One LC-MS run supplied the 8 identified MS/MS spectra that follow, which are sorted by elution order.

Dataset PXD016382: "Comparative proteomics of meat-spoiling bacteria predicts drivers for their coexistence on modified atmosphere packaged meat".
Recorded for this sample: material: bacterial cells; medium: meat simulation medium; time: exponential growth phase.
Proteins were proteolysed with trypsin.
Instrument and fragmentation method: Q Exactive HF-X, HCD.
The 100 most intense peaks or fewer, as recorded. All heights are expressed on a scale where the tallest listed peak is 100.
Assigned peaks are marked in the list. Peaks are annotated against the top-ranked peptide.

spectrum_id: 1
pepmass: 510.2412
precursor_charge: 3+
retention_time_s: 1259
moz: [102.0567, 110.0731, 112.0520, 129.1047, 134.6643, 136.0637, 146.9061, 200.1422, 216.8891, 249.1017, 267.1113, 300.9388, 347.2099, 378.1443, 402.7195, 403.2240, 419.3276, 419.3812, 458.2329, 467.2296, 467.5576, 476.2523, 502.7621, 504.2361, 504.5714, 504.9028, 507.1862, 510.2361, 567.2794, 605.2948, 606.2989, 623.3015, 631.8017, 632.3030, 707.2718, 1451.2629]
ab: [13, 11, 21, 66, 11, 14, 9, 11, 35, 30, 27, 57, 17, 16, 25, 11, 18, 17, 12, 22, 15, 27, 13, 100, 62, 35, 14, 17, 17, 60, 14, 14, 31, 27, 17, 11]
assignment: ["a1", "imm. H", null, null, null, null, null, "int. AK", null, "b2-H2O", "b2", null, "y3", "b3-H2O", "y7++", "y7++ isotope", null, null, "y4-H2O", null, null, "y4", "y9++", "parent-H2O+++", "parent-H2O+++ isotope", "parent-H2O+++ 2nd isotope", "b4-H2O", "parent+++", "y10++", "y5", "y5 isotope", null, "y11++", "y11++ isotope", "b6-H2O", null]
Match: EHEEAEAKEETAR
ID confidence: 99%
Molecular formula: C61H97N19O27 | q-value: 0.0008

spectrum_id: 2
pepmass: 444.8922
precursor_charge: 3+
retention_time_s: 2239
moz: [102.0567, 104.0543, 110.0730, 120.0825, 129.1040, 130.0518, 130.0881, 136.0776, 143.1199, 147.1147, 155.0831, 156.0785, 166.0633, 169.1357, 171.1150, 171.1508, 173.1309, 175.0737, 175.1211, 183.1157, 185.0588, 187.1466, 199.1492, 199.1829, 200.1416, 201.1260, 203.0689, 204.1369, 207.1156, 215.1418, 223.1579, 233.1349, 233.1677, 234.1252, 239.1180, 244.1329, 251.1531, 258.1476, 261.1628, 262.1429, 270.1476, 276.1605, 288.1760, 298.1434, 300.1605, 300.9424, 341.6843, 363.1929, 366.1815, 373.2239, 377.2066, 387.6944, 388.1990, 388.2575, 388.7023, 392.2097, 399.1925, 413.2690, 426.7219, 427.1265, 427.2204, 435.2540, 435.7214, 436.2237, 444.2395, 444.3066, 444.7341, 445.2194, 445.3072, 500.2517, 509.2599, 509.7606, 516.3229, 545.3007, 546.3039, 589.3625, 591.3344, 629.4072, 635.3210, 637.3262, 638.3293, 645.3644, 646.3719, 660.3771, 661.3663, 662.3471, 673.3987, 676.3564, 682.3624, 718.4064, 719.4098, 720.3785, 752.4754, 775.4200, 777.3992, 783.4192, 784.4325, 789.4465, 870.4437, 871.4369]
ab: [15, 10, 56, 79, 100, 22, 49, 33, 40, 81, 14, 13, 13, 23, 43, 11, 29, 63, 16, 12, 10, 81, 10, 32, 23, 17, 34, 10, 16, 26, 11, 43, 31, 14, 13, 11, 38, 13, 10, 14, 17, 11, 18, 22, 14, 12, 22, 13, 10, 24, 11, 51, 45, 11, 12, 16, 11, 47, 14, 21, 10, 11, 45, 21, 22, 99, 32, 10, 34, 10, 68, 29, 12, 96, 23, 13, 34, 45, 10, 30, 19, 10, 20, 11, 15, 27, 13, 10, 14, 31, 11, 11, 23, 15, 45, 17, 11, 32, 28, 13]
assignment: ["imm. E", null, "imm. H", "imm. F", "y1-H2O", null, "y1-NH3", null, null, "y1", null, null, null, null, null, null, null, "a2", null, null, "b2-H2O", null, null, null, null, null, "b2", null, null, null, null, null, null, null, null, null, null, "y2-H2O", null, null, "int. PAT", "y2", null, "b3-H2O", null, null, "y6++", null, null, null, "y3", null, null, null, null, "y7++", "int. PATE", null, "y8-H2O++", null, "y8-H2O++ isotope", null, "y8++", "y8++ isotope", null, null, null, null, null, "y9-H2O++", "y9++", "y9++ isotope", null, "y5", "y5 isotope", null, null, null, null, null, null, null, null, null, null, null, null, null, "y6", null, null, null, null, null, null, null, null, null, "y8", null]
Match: DSLFSTHPATEK
ID confidence: 99%
Molecular formula: C58H89N15O21 | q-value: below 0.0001

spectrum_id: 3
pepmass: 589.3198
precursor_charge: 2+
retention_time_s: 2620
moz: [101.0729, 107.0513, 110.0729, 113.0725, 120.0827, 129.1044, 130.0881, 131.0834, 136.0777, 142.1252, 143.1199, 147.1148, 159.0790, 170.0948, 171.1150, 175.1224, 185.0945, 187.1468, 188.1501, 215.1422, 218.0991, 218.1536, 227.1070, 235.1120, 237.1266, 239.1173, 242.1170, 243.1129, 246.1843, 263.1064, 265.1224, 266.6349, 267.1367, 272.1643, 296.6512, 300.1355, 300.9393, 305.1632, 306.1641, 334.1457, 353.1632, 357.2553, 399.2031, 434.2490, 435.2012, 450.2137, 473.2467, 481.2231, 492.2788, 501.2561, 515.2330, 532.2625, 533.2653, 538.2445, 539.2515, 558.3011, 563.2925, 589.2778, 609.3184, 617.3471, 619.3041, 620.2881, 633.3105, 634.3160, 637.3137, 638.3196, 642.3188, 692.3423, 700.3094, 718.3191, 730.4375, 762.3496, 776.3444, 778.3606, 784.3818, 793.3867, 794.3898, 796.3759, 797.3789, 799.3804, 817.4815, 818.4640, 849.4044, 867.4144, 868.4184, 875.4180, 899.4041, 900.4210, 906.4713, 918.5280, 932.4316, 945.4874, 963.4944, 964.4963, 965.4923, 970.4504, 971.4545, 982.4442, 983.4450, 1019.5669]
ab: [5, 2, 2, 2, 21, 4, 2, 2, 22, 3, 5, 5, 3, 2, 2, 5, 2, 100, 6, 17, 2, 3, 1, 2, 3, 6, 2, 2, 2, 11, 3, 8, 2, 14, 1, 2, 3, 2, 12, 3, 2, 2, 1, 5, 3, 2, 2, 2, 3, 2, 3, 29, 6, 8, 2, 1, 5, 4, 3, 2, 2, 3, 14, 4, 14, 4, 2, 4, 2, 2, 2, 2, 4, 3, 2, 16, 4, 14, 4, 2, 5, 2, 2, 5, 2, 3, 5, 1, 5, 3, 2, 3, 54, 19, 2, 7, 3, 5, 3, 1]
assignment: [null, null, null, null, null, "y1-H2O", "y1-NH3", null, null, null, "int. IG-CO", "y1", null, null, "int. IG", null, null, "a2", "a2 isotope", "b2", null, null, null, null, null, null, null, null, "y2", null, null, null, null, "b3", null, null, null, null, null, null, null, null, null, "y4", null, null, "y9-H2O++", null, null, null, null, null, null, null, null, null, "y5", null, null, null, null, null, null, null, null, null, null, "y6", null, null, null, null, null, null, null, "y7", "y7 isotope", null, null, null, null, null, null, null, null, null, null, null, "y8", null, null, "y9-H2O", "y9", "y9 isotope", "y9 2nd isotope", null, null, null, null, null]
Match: TIGLTEEGMVK
ID confidence: 99%
Molecular formula: C50H88N12O18S | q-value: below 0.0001
Probable second peptide in the scan: THNQGVFDAYTPEMR [z=3] - 175.12 y1 | 239.12 b2 | 306.16 y2 | 353.16 b3 | 481.22 b4 | 532.26 y4 | 538.24 b5 | 633.31 y5 | 637.31 b6 | 784.38 b7 | 796.38 y6 | 867.41 y7 | 970.45 b9 | 982.44 y8

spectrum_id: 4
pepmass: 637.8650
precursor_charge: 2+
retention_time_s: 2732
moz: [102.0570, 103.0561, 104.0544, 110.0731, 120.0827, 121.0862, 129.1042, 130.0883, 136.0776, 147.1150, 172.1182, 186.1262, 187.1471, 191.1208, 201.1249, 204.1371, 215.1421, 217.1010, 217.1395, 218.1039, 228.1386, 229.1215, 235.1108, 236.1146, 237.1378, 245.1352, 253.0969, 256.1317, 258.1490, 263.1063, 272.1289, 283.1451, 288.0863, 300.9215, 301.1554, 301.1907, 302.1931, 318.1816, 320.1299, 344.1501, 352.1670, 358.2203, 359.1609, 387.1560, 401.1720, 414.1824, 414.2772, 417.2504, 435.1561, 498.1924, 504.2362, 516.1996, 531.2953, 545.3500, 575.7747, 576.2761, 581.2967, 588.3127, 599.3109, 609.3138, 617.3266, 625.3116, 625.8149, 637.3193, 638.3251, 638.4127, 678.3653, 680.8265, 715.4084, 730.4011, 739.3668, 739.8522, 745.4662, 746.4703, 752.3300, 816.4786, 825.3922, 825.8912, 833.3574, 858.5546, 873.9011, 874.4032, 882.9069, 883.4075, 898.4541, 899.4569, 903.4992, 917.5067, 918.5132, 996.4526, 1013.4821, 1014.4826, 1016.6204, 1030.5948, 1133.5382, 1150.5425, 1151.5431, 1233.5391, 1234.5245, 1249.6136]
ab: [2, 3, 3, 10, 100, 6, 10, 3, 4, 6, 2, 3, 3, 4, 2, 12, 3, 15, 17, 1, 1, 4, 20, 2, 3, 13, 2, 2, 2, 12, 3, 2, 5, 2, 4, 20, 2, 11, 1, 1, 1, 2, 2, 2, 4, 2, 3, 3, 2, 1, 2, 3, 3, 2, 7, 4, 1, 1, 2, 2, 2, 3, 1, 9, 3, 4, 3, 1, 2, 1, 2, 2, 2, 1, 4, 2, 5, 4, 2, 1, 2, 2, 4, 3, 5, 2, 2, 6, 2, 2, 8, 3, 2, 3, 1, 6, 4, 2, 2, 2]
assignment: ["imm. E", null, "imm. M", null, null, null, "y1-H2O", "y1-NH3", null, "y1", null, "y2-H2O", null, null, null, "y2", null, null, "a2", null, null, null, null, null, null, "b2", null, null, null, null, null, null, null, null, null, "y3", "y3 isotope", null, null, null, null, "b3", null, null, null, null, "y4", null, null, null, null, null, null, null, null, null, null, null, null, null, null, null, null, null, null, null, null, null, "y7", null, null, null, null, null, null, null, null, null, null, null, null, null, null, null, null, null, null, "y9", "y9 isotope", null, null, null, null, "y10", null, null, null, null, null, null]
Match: MLITTTEAIPGK
ID confidence: 99%
Molecular formula: C56H99N13O18S | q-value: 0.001
Probable second peptide in the scan: FDGDVEVHDGYFNVNGK [z=3] - 263.11 b2 | 318.18 y3 | 320.13 b3 | 417.25 y4 | 435.16 b4 | 531.30 y5 | 678.37 y6 | 898.45 y8 | 1013.48 y9 | 1150.54 y10 | 1234.52 b11 | 1249.61 y11

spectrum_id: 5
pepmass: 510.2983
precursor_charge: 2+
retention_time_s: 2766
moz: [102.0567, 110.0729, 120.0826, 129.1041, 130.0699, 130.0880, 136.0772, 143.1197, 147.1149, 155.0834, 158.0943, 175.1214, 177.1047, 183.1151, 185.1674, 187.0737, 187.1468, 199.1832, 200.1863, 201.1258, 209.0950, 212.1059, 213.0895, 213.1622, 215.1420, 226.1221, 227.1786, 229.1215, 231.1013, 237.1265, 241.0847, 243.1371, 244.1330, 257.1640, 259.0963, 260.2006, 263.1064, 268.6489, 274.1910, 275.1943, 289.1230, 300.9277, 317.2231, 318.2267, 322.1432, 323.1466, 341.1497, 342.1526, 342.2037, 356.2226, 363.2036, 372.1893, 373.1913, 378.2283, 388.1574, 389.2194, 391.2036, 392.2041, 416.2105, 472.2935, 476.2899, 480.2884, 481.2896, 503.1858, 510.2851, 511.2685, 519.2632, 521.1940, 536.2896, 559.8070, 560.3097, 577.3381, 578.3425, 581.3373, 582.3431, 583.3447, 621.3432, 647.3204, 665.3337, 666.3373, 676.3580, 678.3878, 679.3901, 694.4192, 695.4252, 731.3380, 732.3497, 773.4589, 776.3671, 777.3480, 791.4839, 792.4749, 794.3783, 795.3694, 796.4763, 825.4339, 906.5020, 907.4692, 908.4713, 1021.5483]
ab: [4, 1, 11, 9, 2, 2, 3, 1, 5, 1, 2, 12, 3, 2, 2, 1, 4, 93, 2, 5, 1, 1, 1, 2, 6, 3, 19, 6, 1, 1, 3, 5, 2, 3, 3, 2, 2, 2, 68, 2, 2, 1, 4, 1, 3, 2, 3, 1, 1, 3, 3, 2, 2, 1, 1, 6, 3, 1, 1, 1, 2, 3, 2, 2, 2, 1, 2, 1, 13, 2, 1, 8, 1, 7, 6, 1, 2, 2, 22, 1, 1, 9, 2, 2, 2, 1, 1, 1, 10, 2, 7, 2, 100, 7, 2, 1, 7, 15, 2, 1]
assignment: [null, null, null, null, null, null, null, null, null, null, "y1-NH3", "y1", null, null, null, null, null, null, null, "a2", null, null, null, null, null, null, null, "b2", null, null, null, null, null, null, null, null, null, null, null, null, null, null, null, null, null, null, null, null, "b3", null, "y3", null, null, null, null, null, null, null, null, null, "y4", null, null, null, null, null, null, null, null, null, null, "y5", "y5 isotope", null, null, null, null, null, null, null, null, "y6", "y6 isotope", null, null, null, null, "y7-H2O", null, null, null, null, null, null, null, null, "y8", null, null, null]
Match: IDLTTLSTR
ID confidence: 90%
Molecular formula: C43H78N12O16 | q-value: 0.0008
Probable second peptide in the scan: DKFPGGETLTYGLK [z=3] - 147.11 y1 | 244.13 b2 | 260.20 y2 | 317.22 y3 | 391.20 b3 | 480.29 y4 | 581.34 y5 | 694.42 y6

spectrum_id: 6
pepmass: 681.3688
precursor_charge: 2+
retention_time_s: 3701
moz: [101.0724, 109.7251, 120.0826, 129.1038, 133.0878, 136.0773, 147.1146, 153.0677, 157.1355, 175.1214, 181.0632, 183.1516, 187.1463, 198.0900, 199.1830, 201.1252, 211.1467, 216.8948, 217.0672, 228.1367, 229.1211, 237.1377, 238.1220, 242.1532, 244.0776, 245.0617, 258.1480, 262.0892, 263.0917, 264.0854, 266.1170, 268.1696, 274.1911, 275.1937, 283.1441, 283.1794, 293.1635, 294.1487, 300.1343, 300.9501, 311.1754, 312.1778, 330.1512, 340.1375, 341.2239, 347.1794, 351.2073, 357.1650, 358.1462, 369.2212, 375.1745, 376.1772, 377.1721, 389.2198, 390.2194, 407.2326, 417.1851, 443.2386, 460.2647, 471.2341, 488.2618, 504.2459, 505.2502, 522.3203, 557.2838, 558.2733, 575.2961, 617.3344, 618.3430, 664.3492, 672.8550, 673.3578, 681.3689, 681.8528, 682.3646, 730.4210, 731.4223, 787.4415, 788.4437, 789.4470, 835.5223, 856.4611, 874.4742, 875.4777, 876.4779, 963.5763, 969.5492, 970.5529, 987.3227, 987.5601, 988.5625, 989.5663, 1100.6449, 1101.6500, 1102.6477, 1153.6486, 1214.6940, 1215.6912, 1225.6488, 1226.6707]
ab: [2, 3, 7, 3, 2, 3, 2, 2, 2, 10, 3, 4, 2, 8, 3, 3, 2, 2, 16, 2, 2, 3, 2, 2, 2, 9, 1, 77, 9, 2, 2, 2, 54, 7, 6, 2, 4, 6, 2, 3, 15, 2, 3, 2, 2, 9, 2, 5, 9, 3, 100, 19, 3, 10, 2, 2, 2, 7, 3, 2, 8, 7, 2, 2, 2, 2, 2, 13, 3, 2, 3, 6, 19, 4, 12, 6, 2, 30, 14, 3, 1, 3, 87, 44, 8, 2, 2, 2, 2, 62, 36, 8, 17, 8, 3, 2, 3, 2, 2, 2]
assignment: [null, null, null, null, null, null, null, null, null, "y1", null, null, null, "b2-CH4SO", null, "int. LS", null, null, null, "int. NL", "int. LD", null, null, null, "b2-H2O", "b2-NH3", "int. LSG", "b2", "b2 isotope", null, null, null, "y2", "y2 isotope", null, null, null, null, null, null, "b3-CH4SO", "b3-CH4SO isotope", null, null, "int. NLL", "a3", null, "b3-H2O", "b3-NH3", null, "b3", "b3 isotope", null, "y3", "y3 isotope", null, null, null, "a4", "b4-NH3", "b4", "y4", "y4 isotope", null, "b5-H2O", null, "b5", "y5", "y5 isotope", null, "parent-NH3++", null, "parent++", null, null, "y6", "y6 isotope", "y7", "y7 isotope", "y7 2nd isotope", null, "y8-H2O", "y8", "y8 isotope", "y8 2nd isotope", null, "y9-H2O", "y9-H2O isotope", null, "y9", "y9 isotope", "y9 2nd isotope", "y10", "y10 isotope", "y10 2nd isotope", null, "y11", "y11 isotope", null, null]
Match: M[Oxidation]NLLSGLLDDVR
ID confidence: 99%
Molecular formula: C57H100N16O20S | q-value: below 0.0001

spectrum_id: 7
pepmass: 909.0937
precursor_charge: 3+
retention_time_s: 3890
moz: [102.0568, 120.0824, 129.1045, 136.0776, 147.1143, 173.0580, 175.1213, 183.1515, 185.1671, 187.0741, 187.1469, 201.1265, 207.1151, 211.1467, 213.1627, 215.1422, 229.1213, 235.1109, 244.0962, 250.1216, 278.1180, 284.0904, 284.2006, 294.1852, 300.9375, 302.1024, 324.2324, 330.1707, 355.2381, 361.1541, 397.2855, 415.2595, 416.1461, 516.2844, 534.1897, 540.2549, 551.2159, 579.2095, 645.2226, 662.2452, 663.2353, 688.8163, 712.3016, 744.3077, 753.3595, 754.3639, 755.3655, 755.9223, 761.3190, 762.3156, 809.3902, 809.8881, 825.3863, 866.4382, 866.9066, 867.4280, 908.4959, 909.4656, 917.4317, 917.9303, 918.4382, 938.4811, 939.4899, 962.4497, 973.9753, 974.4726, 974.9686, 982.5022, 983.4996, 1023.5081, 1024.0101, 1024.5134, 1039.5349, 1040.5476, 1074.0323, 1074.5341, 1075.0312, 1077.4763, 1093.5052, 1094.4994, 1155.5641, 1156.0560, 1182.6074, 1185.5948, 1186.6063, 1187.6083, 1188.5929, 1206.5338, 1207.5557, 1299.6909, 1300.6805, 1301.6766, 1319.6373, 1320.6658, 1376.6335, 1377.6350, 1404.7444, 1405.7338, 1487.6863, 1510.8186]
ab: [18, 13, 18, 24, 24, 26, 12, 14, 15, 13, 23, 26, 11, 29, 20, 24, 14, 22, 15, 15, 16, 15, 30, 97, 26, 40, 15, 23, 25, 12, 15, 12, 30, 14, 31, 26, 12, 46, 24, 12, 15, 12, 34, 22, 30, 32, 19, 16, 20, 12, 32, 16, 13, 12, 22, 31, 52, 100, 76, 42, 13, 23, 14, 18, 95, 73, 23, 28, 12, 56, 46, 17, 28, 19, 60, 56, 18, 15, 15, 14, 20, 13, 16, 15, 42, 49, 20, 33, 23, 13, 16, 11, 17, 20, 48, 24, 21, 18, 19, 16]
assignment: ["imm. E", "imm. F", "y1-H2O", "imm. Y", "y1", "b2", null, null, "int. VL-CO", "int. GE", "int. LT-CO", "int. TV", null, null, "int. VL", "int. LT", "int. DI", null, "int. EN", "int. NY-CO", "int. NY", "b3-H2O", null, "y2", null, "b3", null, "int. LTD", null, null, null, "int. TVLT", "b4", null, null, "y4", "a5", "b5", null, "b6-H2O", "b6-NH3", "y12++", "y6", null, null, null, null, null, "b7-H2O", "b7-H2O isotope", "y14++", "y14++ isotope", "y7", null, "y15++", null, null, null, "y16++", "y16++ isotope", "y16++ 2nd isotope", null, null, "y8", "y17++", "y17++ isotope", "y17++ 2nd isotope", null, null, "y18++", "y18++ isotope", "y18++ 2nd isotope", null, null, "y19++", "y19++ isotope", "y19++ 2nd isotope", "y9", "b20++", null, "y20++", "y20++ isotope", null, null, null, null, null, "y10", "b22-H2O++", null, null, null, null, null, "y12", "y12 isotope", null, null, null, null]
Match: DGENYTVLTDIQGLEDHLGDMDFK
ID confidence: 99%
Molecular formula: C117H177N29O44S | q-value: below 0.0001

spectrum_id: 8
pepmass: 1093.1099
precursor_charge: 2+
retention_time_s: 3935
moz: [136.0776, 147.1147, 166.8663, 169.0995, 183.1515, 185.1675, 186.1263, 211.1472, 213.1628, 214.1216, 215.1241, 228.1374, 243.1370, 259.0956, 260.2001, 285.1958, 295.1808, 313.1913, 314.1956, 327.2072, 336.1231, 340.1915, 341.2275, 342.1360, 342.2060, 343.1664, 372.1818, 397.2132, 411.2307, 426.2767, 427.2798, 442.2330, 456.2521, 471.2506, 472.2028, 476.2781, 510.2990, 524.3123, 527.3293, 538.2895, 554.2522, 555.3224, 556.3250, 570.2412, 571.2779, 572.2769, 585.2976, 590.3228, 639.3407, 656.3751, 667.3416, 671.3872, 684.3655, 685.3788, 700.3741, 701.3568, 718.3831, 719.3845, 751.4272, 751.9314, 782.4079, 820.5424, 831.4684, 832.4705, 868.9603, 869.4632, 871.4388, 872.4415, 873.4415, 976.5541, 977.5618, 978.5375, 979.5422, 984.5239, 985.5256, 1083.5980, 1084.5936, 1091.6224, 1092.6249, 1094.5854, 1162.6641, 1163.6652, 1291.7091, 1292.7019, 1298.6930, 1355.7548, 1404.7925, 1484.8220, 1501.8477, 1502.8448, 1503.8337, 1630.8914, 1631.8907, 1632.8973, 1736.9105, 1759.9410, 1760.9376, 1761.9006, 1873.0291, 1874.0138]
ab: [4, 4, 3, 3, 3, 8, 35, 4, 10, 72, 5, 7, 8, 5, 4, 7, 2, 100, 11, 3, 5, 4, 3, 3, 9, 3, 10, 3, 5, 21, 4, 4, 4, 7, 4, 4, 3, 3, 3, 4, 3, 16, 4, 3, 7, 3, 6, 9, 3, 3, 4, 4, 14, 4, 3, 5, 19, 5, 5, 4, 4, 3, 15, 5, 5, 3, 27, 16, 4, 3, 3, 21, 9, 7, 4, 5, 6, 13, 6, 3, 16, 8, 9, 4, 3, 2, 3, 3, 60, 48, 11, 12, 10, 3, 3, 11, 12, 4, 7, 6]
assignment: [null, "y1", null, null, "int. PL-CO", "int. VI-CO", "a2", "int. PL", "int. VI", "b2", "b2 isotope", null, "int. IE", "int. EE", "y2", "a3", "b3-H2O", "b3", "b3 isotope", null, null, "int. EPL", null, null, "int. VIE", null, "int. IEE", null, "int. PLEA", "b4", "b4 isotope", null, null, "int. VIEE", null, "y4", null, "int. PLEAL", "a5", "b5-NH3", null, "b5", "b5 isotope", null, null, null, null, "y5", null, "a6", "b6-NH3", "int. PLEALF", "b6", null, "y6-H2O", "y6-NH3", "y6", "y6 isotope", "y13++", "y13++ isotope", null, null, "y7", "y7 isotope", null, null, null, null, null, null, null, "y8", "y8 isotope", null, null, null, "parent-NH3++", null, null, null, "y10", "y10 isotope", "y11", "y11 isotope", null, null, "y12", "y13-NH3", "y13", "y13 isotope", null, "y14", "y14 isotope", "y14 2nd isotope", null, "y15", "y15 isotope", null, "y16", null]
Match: NVVIEEPLEALFIQNSEIK
ID confidence: 99%
Molecular formula: C99H161N23O32 | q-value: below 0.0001